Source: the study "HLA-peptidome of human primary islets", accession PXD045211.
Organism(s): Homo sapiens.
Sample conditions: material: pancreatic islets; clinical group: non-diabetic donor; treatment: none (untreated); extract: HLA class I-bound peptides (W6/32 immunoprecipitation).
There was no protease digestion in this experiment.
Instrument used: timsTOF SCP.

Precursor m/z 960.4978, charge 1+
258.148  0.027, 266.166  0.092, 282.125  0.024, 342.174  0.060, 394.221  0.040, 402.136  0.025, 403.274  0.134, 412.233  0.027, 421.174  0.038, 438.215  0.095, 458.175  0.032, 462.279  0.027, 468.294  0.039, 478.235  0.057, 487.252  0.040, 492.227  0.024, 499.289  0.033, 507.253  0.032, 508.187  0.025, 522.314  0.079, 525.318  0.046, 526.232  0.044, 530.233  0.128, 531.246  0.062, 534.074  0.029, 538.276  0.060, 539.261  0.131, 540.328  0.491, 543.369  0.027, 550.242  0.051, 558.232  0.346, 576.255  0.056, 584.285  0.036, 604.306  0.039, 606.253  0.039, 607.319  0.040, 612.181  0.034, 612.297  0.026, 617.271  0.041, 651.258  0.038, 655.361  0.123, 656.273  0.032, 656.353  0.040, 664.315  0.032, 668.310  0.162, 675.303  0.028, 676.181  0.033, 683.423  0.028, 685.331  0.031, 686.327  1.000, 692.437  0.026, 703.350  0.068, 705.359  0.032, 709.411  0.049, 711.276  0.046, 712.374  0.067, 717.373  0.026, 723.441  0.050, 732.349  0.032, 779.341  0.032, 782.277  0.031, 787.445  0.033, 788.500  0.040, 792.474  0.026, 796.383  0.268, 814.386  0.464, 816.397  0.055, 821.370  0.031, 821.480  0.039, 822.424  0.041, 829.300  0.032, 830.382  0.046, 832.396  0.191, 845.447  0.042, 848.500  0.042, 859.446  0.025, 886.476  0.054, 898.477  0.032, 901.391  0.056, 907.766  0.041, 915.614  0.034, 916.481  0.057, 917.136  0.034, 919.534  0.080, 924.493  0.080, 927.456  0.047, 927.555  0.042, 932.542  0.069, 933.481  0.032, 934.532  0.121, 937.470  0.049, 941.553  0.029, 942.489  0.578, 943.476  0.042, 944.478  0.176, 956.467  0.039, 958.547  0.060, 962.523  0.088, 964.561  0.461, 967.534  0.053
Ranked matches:
* FTGDHKQK (near certain)
Mods: none | Calculated mass: 959.4825 Da | Mass error: +8.4 ppm | Matched intensity: 48% | Bonds covered: 6 of 7 | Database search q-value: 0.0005 | Source protein: ATP-citrate synthase (ACLY, P53396) | Protein positions: 533-540 | Species: Homo sapiens | Neutral mass: 959.491 Da | Residues the ladder does not order: F1-T2
Peak labels: 540.328 = y4, 655.361 = y5, 712.374 = y6, 421.174 = b4, 558.232 = b5, 686.327 = b6, 814.386 = b7, 522.314 = y4-H2O, 668.310 = b6-H2O, 796.383 = b7-H2O, 530.233 = a5, 942.489 = precursor-H2O, 943.476 = precursor-NH3, 266.166 = int(HK), 394.221 = int(HKQ), 438.215 = int(GDHK), 656.353 = y5 iso1